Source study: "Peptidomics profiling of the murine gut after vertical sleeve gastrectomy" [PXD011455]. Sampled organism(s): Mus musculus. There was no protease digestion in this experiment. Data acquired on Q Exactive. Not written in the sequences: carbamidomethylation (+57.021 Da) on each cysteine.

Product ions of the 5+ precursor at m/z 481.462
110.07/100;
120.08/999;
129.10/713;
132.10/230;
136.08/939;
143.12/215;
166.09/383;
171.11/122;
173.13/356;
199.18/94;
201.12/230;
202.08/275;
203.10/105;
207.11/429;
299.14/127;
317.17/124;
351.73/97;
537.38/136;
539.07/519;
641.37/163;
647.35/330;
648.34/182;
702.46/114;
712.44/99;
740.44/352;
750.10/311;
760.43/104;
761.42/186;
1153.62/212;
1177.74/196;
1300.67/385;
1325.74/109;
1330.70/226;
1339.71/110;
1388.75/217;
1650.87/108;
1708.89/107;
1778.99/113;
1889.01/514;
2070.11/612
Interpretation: VAYYQKYVDEASKKEIKDIL
How sure: 90%
Formula: C111H175N25O34; Theoretical neutral mass: 2402.2733 Da; Backbone bonds with an ion: 5 of 19
Marked peaks:
y1	132.10
Imm-Y	136.08
a2	143.12
b2	171.11
y12	1388.75
y15	1778.99
y17	2070.11